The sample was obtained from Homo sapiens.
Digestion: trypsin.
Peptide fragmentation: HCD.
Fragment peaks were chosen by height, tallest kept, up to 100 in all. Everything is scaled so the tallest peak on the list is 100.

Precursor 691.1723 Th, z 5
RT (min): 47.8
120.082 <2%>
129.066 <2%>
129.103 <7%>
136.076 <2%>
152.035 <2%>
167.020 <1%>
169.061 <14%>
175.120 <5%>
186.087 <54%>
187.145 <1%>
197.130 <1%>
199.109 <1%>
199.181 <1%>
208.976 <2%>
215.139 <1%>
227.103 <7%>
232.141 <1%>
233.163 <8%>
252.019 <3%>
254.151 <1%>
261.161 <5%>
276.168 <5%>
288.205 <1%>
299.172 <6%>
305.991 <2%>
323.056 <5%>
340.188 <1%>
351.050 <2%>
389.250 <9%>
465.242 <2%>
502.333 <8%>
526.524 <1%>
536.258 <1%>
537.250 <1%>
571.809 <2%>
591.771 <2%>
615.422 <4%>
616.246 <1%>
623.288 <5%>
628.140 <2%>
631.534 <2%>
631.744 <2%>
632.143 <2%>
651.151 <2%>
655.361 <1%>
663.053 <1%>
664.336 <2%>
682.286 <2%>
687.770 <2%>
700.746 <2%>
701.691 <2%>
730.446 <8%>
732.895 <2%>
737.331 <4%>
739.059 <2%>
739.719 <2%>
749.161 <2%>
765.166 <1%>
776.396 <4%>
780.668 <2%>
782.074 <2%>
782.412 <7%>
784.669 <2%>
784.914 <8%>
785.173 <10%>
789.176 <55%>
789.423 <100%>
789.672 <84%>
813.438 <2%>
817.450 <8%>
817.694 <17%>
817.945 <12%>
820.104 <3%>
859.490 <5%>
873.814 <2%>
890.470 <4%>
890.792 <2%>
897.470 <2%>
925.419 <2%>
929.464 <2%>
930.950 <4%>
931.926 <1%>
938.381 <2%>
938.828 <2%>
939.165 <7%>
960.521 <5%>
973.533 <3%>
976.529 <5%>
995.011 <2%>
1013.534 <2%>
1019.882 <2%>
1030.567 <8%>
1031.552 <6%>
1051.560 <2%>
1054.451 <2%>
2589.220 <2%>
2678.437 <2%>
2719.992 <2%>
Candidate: GQIPEIKQTLEILKYMQKKKESTNSMETR
ID confidence: high
Modified residues: none
Precursor error: +1.1 ppm
Protein's organism: Homo sapiens
Observed mass: 3450.825 Da
Residues the ladder does not order: G1-Q2, P4-E5, K7-L10, Y15-K19, S22-T23, M26-E27
Interpreted peaks: imm. Y at 136.076; b2-NH3 at 169.061; y1 at 175.120; b2 at 186.087; y2 at 276.168; b3 at 299.172; y4 at 536.258; y10 2+ at 591.771; y5 at 623.288; precursor-NH3 5+ at 687.770; y6 at 737.331; y18 3+ at 739.059; y19 3+ at 782.074; y8 at 925.419; y15 2+ at 930.950; y23 3+ at 938.828; y23 3+ isotope at 939.165; y24 3+ at 976.529; y16 2+ at 995.011; y17 2+ at 1051.560; y9 at 1054.451